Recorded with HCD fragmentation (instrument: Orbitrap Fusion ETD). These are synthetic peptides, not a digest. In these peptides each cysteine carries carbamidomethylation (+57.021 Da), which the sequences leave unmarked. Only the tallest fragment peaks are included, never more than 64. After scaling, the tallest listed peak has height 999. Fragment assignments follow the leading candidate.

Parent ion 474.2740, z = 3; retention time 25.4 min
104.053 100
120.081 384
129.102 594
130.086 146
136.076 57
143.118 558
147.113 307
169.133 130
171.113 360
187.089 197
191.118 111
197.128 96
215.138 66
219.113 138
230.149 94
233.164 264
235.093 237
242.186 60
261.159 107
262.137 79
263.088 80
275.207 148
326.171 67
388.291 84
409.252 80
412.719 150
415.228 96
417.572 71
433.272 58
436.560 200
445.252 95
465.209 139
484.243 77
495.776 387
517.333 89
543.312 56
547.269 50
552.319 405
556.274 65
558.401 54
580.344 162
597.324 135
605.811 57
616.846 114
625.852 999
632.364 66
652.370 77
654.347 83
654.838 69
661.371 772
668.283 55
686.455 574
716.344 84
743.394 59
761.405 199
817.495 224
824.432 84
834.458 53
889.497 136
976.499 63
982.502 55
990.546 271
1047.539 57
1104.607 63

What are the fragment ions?
120.08 is imm. F | 129.10 is y1-H2O | 130.09 is y1-NH3 | 143.12 is a2 | 147.11 is y1 | 171.11 is b2 | 191.12 is AF-CO internal | 197.13 is LT-H2O internal | 215.14 is LT internal | 219.11 is AF internal | 230.15 is TK internal | 233.16 is FL-CO internal | 242.19 is LK internal | 261.16 is FL internal | 275.21 is y2 | 388.29 is y3 | 417.57 is y10^3 | 445.25 is y7^2 | 495.78 is y8^2 | 517.33 is y4 | 543.31 is y9-H2O^2 | 552.32 is y9^2 | 616.85 is y10-H2O^2 | 625.85 is y10^2 | 632.36 is y5 | 652.37 is y11-H2O^2 | 661.37 is y11^2 | 743.39 is y6-H2O | 761.41 is y6 | 889.50 is y7 | 990.55 is y8

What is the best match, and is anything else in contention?
VAFLTKEDELKK (prob. 99%)